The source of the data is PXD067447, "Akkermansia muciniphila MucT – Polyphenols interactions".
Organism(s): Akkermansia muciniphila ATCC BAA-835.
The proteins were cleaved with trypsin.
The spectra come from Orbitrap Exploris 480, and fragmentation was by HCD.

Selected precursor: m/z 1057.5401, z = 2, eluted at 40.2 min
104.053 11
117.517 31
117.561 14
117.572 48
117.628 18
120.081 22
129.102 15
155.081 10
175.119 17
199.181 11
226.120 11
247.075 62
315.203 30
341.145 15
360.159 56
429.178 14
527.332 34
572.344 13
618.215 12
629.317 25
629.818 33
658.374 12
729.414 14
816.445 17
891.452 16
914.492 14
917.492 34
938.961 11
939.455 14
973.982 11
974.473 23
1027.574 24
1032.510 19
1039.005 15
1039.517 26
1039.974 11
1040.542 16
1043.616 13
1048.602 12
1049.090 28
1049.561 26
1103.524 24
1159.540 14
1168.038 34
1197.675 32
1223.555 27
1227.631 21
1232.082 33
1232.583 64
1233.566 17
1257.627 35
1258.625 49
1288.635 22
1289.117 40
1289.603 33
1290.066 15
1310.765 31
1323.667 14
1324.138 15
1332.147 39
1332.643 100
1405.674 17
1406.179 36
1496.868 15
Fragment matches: 104.053 [imm(M)]; 129.102 [y1-H2O+]; 315.203 [y3+]; 572.344 [y5+]; 618.215 [b6+]; 891.452 [b17-H2O++]; 914.492 [y8+]; 1027.574 [y9+]; 1197.675 [y11+]; 1310.765 [y12+]; 1496.868 [y14+]
Matches:
  DAEGNMSVLGILNLDKEPAK - 90%
Mods: none
Chemical formula: C90H152N24O32S
Monoisotopic mass: 2113.0725 Da
Bonds covered: 7 of 19
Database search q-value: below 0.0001
Stretches of unproven order: D1-M6, S7-V8, G10-I11, N13-D15, K16-E17, P18-K20